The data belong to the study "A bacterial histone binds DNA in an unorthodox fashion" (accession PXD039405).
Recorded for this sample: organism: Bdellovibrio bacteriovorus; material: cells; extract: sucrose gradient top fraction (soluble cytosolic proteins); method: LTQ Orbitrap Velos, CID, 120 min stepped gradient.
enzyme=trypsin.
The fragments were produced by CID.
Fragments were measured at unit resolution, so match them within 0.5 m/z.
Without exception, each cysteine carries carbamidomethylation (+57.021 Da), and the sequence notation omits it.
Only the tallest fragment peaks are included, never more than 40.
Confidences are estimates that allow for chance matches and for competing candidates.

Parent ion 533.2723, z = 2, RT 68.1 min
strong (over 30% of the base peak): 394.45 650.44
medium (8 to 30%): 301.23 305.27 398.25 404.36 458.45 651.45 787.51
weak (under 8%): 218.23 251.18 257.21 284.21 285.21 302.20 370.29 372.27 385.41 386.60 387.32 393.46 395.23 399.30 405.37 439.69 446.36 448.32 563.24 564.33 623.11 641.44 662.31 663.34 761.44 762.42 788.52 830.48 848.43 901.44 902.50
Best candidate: DYHFVVSAK (99%)
Modifications: none
Theoretical neutral mass: 1064.5291 Da
Mass error: +0.9 ppm
Intensity explained: 84%
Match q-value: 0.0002
Protein: Type II secretion system protein (B9G79_08120, A0A1Z3N7X0)
Residues: 145-153
Species: Bdellovibrio bacteriovorus
Measured neutral mass: 1064.530 Da
Order taken from the database: D1-Y2, A8-K9
Peak assignments:
y2 +AK 218.23
y3 +S 305.27
y4 +V 404.36
y6 +FV 650.44
y7 +H 787.51
y7 2+ 394.45
b4 563.24
b5 +V 662.31
b6 +V 761.44
b7 +S 848.43
b3-H2O 398.25
b7-H2O 830.48
b8-H2O 901.44
a2 251.18
b3-H2O M+1 399.30
y4 M+1 405.37
b4 M+1 564.33
y6 M+1 651.45
b5 M+1 663.34
b6 M+1 762.42
y7 M+1 788.52